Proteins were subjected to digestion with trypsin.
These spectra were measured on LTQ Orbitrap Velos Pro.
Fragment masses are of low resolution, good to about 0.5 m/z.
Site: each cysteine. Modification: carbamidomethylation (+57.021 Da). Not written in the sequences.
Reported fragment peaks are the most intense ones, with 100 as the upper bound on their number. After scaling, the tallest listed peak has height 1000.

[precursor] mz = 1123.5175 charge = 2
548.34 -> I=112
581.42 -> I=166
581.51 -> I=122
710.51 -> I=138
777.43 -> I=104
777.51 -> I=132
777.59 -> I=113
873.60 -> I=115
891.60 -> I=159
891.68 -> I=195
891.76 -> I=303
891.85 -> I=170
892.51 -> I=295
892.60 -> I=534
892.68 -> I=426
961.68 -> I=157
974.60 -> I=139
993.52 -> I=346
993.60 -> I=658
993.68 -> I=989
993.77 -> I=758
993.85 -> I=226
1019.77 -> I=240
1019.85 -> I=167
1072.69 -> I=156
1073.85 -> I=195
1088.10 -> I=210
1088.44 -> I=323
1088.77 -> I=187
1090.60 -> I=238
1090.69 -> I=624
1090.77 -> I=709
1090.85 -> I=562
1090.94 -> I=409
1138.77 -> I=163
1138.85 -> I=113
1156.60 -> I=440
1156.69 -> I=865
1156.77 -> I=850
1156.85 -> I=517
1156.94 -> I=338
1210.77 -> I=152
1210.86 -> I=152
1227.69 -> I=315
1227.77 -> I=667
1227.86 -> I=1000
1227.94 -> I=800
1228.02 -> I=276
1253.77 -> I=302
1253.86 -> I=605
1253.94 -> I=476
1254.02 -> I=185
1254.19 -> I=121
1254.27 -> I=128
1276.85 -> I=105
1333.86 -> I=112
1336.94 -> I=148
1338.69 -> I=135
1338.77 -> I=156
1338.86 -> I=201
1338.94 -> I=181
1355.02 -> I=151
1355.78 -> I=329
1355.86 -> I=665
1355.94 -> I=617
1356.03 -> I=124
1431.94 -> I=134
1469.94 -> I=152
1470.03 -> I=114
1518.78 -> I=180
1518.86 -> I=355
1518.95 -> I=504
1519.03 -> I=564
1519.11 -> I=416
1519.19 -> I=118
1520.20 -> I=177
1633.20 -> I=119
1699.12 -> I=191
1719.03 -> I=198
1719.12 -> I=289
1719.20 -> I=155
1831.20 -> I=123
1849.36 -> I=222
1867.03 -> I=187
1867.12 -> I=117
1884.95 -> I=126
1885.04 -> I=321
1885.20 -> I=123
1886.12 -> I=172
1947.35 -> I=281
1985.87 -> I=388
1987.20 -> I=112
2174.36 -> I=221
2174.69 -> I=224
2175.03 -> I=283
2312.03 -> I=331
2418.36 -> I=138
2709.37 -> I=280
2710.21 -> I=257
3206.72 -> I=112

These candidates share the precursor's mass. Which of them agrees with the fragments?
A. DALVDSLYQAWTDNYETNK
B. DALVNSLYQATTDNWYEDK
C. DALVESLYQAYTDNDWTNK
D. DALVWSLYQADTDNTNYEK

DALVESLYQAYTDNDWTNK (C). Matched b and y ion counts: 3 for A, 1 for B, 19 for C and 1 for D.

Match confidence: very strong
Annotation:
| m/z | ion |
|---|---|
| 1227.86 | y10 |
| 993.68 | y8 |
| 1156.69 | y9 |
| 1090.77 | b10 |
| 1355.86 | y11 |
| 1253.86 | b11 |
| 1519.03 | y12 |
| 892.60 | y7 |
| 1885.04 | b16 |
| 891.76 | b8 |
| 1719.12 | y14 |
| 1947.35 | y16 |
| 1019.77 | b9 |
| 1338.86 | y11-NH3 |
| 1073.85 | b10-NH3 |
| 1699.12 | b15 |
| 1867.03 | b16-H2O |
| 1138.77 | y9-H2O |
| 1072.69 | b10-H2O |
| 1469.94 | b13 |
| 1210.86 | y10-NH3 |
| 1355.02 | b12 |
| 1336.94 | b12-H2O |
| 710.51 | b7-H2O |
| 777.51 | y6 |
| 1831.20 | y15-NH3 |
| 873.60 | b8-H2O |
| 548.34 | y4 |